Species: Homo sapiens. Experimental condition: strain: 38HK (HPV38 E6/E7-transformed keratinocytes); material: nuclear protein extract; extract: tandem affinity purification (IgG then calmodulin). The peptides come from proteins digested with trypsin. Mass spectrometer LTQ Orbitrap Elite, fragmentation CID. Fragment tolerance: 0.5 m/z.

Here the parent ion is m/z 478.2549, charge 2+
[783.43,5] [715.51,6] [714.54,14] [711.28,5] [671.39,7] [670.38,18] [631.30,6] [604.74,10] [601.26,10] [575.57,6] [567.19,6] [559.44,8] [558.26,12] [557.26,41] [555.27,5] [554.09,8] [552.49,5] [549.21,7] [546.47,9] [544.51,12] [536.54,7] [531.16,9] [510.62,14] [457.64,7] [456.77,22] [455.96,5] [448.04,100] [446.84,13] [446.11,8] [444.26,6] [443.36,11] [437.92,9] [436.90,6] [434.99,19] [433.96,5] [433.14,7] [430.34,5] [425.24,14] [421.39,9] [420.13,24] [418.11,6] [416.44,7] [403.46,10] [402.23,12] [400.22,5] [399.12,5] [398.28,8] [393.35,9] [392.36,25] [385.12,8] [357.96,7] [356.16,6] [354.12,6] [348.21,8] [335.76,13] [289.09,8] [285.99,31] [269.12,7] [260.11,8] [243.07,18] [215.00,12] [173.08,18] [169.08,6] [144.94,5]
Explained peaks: 260.11 y2 +LK; 420.13 y3 +C[Carbamidomethyl]; 557.26 y4 +H; 670.38 y5 +L; 335.76 y5^2; 783.43 y6 +I; 392.36 y6^2; 173.08 b1 +[Carbamyl]-E; 285.99 b2 +I; 402.23 y3-H2O; 144.94 a1; 558.26 y4+i; 671.39 y5+i
Sequence: [Carbamyl]-EILHC[Carbamidomethyl]LK (very likely)
Modified residues: carbamylation on the N-terminus and carbamidomethylation on C5; Cleavages seen: 5 of 6; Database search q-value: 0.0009; Taxon: Homo sapiens; Measured neutral mass: 954.495 Da